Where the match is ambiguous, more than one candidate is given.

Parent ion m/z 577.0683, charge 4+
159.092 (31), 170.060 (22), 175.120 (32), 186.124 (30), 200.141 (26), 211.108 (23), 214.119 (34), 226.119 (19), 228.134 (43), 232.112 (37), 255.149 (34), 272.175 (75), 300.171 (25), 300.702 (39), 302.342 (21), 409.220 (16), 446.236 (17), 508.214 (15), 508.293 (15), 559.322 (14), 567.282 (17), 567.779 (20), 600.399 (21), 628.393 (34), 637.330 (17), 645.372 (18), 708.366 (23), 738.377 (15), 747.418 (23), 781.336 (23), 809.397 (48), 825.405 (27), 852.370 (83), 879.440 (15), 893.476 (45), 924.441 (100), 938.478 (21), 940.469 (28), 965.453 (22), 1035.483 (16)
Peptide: RKPFVPQINNSQSHLLSPSR 0.90
Modified residues: none
Intensity explained: 11%
Backbone bonds with an ion: 5 of 19
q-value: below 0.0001
Matched peaks:
175.120  y1 +R
446.236  y4 +SPS
559.322  y5 +L
409.220  y11+++
628.393  b5
600.399  a5

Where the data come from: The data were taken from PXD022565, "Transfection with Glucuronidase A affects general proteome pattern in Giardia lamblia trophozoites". The sample originates from Giardia duodenalis assemblage B. Trophozoite pellets lysed in 8 M urea, reduced, alkylated, acetone precipitated, trypsin digested; 500 ng injected in triplicate on EASY-nLC 1000 C18 60 min gradient, Q Exactive HF, top-15 data-dependent acquisition. Sample conditions: strain: WBC6; material: trophozoites; genotype: wild type (untransfected); medium: modified TYI-S-33. The proteins had been digested by trypsin. Note that the data were acquired on Q Exactive HF with HCD fragmentation.